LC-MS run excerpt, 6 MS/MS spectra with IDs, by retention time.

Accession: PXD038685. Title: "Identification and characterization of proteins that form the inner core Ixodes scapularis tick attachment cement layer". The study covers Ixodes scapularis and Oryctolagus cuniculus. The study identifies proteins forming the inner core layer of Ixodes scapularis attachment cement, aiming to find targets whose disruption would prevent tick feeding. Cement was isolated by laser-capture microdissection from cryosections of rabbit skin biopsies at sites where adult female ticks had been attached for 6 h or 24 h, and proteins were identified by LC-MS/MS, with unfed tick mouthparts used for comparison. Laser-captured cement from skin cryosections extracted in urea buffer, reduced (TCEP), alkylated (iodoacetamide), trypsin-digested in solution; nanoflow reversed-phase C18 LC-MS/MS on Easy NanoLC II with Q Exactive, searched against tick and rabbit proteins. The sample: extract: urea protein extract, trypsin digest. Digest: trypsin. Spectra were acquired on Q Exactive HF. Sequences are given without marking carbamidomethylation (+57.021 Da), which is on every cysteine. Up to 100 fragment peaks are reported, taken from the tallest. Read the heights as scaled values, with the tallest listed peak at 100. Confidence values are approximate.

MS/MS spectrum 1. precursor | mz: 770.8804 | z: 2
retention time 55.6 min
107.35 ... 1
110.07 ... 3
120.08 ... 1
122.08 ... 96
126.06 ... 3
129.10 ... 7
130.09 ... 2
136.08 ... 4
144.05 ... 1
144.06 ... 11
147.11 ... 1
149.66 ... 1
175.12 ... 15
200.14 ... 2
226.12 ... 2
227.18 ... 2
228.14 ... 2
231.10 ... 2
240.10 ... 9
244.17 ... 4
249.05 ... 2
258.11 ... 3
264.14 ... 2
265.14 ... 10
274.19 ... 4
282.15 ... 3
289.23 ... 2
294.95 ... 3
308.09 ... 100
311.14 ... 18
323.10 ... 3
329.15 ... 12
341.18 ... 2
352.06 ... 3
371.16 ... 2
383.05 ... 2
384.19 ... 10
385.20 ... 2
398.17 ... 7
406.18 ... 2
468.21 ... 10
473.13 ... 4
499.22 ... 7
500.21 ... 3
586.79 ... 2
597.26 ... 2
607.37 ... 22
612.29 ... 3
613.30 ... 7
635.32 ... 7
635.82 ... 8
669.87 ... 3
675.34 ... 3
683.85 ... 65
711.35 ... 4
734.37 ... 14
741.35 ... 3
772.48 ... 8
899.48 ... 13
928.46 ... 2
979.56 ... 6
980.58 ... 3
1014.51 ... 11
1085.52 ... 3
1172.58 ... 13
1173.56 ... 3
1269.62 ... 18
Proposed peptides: {"SSPPSADEYPHVVR": "high"}
Labelled peaks: 110.07 imm(H) | 136.08 imm(Y) | 175.12 y1 | 264.14 internal-SPP-H2O | 274.19 y2 | 282.15 internal-SPP | 371.16 internal-PSAD | 468.21 internal-PPSAD | 586.79 y10 2+ | 597.26 internal-PPSADE | 607.37 y5 | 635.32 y11 2+ | 635.82 y11 2+ isotope | 675.34 y12-NH3 2+ | 683.85 y12 2+ | 899.48 y7 | 1014.51 y8 | 1085.52 y9 | 1172.58 y10 | 1269.62 y11

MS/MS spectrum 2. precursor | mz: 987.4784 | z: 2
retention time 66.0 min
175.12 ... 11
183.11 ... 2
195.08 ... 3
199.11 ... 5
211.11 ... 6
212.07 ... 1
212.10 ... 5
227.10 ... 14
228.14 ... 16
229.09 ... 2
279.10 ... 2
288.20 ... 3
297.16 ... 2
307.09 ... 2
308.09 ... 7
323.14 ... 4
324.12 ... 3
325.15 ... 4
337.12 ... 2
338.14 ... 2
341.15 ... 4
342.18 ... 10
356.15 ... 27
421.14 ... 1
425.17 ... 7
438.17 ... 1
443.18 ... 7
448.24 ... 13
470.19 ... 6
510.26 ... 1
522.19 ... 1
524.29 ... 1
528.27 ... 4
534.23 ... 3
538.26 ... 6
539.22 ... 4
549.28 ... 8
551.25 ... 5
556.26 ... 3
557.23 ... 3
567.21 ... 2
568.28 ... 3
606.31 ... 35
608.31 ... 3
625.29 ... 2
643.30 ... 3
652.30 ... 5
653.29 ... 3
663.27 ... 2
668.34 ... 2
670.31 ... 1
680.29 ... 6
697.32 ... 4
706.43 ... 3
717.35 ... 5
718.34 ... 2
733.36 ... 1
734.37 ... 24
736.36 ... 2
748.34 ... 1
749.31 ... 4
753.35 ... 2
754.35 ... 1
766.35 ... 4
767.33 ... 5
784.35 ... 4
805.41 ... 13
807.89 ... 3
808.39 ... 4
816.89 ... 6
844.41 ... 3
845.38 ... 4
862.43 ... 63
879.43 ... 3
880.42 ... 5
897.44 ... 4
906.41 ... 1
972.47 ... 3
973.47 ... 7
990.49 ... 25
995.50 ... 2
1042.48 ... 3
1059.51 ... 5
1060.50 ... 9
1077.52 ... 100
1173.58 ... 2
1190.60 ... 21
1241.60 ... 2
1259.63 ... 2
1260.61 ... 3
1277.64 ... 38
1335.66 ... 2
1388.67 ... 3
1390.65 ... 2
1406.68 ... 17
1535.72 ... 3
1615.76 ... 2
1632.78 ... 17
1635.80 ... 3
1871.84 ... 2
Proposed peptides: {"LNNPEESISQGAQGTCIR": "high"}
Labelled peaks: 175.12 y1 | 199.11 internal-PE-CO | 211.11 b2-NH3 | 212.10 internal-NP | 227.10 internal-PE | 228.14 b2 | 229.09 internal-NN | 288.20 y2 | 323.14 internal-NPE-H2O | 325.15 b3-NH3 | 338.14 internal-PEE-H2O | 341.15 internal-NPE | 342.18 b3 | 356.15 internal-PEE | 443.18 internal-PEES | 448.24 y3 | 470.19 internal-NPEE | 549.28 y4 | 551.25 b5-NH3 | 556.26 internal-PEESI | 568.28 b5 | 606.31 y5 | 643.30 internal-PEESIS | 680.29 b6-NH3 | 697.32 b6 | 717.35 y6-NH3 | 734.37 y6 | 766.35 b7-H2O | 767.33 b7-NH3 | 784.35 b7 | 805.41 y7 | 807.89 y15-H2O 2+ | 808.39 y15-H2O 2+ isotope | 816.89 y15 2+ | 862.43 y8 | 879.43 b8-H2O | 880.42 b8-NH3 | 897.44 b8 | 972.47 y9-H2O | 973.47 y9-NH3 | 990.49 y9 | 1059.51 y10-H2O | 1060.50 y10-NH3 | 1077.52 y10 | 1173.58 y11-NH3 | 1190.60 y11 | 1259.63 y12-H2O | 1260.61 y12-NH3 | 1277.64 y12 | 1388.67 y13-H2O | 1406.68 y13 | 1535.72 y14 | 1615.76 y15-NH3 | 1632.78 y15

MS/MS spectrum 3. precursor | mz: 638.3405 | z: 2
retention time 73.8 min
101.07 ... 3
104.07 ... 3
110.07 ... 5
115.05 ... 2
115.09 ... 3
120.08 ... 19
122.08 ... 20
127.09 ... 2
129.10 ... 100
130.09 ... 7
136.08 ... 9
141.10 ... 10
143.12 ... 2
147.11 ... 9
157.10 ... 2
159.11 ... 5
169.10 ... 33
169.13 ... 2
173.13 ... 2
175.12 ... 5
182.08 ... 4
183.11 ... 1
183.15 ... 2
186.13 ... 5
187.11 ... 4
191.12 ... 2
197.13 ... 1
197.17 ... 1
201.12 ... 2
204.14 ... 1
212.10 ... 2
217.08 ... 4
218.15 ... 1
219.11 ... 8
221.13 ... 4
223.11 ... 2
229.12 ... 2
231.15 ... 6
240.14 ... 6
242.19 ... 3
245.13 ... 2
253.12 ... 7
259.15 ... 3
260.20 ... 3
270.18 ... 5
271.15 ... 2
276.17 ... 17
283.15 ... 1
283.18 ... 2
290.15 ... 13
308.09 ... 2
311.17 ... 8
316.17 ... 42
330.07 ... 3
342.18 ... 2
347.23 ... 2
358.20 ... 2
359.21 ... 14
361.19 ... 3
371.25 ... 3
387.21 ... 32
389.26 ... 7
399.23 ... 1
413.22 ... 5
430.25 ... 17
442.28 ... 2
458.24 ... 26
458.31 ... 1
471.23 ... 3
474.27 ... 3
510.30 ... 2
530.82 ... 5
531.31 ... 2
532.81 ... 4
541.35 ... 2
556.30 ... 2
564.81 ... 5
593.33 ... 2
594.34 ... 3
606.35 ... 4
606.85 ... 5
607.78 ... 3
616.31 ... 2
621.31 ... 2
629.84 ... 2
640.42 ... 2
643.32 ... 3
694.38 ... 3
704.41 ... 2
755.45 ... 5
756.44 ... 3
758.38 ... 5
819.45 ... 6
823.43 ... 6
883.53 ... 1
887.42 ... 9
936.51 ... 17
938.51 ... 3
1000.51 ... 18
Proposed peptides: {"FKLETM(ox)YSLK": "high"}
Labelled peaks: 120.08 imm(F) | 129.10 y1-H2O | 130.09 y1-NH3 | 136.08 imm(Y) | 147.11 y1 | 242.19 y2-H2O | 259.15 b2-NH3 | 260.20 y2 | 276.17 b2 | 347.23 y3 | 371.25 b3-H2O | 389.26 b3 | 510.30 y4 | 532.81 y9-CH4SO 2+ | 564.81 y9 2+ | 606.35 parent-CH4SO 2+ | 606.85 parent-CH4SO 2+ isotope | 694.38 y6-CH4SO | 758.38 y6 | 823.43 y7-CH4SO | 887.42 y7 | 936.51 y8-CH4SO | 1000.51 y8

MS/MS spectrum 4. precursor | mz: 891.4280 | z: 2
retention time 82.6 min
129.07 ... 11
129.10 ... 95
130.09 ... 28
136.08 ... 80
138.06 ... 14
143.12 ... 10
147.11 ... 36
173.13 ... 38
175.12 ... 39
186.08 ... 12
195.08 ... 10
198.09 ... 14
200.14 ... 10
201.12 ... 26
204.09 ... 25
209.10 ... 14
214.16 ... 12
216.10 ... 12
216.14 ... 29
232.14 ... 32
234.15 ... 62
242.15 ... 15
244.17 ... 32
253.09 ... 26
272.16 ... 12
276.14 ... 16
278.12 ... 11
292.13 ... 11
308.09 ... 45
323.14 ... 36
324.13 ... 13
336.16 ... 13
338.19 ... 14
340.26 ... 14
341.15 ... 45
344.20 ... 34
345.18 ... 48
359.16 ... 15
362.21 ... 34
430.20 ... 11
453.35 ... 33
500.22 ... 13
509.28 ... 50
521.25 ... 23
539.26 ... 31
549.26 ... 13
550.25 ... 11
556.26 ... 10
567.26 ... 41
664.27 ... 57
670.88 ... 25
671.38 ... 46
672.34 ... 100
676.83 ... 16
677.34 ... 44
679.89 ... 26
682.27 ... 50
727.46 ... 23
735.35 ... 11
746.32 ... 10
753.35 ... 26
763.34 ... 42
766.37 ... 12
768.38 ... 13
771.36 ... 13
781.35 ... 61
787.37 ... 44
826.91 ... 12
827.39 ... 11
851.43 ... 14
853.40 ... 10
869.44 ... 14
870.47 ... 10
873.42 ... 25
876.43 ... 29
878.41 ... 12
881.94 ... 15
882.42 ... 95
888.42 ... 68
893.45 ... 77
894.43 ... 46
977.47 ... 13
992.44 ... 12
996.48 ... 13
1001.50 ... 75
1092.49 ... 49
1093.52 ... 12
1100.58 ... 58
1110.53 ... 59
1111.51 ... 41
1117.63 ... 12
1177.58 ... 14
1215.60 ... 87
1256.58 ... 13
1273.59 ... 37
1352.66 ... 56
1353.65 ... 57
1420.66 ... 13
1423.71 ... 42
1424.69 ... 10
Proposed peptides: {"ETQAHDVLTDYFQSK": "high"}
Labelled peaks: 129.10 y1-H2O | 130.09 y1-NH3 | 136.08 imm(Y) | 147.11 y1 | 198.09 internal-QS-H2O | 209.10 internal-AH | 216.10 internal-QS | 216.14 y2-H2O | 234.15 y2 | 253.09 internal-HD | 276.14 internal-FQ | 324.13 internal-AHD | 341.15 b3-H2O | 344.20 y3-H2O | 345.18 y3-NH3 | 359.16 b3 | 362.21 y3 | 430.20 b4 | 509.28 y4 | 539.26 a5 | 549.26 b5-H2O | 567.26 b5 | 664.27 b6-H2O | 672.34 y5 | 676.83 y11 2+ | 682.27 b6 | 753.35 a7 | 763.34 b7-H2O | 781.35 b7 | 787.37 y6 | 826.91 y14 2+ | 876.43 b8-H2O | 882.42 parent-H2O 2+ | 888.42 y7 | 894.43 b8 | 977.47 b9-H2O | 1001.50 y8 | 1092.49 b10-H2O | 1100.58 y9 | 1110.53 b10 | 1215.60 y10 | 1256.58 b11-NH3 | 1273.59 b11 | 1352.66 y11 | 1420.66 b12 | 1423.71 y12

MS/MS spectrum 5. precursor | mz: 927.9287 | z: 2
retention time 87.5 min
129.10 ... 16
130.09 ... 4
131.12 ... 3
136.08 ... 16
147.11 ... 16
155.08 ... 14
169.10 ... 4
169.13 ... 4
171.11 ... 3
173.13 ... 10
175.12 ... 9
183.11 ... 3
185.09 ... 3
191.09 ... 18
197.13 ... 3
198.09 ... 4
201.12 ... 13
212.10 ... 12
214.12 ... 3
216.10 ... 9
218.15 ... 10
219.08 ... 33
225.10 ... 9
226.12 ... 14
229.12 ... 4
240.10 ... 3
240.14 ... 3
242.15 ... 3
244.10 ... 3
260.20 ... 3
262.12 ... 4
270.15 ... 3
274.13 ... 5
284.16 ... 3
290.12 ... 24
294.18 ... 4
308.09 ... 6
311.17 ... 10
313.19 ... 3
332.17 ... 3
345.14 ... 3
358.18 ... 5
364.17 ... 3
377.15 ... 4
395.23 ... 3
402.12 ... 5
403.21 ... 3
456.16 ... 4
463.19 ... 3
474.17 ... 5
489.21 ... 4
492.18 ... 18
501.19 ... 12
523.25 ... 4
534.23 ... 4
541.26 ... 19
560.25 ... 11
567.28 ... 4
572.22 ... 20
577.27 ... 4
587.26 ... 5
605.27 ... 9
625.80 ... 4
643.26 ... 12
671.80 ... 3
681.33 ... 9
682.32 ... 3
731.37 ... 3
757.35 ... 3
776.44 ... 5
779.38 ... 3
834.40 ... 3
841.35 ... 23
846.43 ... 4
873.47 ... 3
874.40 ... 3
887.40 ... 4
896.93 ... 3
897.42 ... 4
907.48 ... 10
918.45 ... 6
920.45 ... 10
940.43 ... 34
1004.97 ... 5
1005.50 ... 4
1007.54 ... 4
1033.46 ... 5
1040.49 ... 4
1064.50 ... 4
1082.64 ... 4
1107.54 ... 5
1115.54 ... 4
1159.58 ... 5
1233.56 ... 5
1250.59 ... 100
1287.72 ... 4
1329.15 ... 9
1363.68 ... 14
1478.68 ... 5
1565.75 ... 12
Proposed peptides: {"M(ox)AASDLPNVVCNSFDAK": "high"}
Labelled peaks: 129.10 y1-H2O | 130.09 y1-NH3 | 147.11 y1 | 155.08 b2-CH4SO | 191.09 a2 | 201.12 y2-NH3 | 212.10 internal-PN | 214.12 internal-NV | 218.15 y2 | 219.08 b2 | 226.12 b3-CH4SO | 229.12 internal-DL | 262.12 a3 | 290.12 b3 | 311.17 internal-PNV | 313.19 internal-NVV | 345.14 internal-AASD | 377.15 b4 | 474.17 b5-H2O | 492.18 b5 | 541.26 b6-CH4SO | 567.28 y5 | 577.27 y10 2+ | 587.26 b6-H2O | 605.27 b6 | 625.80 y11 2+ | 681.33 y6 | 841.35 y7 | 897.42 b9-H2O | 940.43 y8 | 1233.56 y11-NH3 | 1250.59 y11 | 1363.68 y12 | 1565.75 y14

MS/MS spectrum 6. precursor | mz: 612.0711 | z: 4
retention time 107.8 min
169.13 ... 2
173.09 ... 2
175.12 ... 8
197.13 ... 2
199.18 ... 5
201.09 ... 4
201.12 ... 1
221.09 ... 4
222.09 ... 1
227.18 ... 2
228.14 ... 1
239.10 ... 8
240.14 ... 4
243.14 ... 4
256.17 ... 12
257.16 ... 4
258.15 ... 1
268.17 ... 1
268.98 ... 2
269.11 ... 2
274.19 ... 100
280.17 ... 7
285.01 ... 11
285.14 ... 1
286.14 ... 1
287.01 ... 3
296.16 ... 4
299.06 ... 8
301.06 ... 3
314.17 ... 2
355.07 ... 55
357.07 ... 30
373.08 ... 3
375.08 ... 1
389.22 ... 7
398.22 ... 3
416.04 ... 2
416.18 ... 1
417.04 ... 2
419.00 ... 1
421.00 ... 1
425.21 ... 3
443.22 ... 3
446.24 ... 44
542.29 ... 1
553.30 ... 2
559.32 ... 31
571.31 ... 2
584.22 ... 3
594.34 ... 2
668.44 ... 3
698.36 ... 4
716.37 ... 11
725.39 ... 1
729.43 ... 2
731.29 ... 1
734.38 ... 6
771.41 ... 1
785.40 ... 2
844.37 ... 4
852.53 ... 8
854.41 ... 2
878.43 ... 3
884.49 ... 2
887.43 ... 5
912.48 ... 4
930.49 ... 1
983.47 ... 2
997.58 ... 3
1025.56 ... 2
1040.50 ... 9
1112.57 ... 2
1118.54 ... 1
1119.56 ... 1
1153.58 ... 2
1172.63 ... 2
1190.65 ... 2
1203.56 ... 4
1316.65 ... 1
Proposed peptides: {"EALEKYPVLFHMEEGIIGDVR": "high"}
Labelled peaks: 169.13 internal-PV-CO | 173.09 a2 | 175.12 y1 | 197.13 internal-PV | 199.18 internal-II-CO | 201.09 b2 | 227.18 internal-II | 240.14 internal-EK-H2O | 243.14 internal-LE | 257.16 y2-NH3 | 258.15 internal-EK | 269.11 internal-HM | 274.19 y2 | 280.17 y5 2+ | 285.14 internal-FH | 286.14 internal-IGD | 296.16 b3-H2O | 314.17 b3 | 389.22 y3 | 398.22 internal-LFH | 416.18 internal-FHM | 425.21 b4-H2O | 443.22 b4 | 446.24 y4 | 553.30 b5-H2O | 559.32 y5 | 571.31 b5 | 716.37 b6-H2O | 725.39 internal-PVLFHM | 729.43 y7 | 734.38 b6 | 785.40 b13-H2O 2+ | 878.43 b15-H2O 2+ | 887.43 b15 2+ | 912.48 b8-H2O | 930.49 b8 | 1025.56 b9-H2O | 1172.63 b10-H2O | 1190.65 b10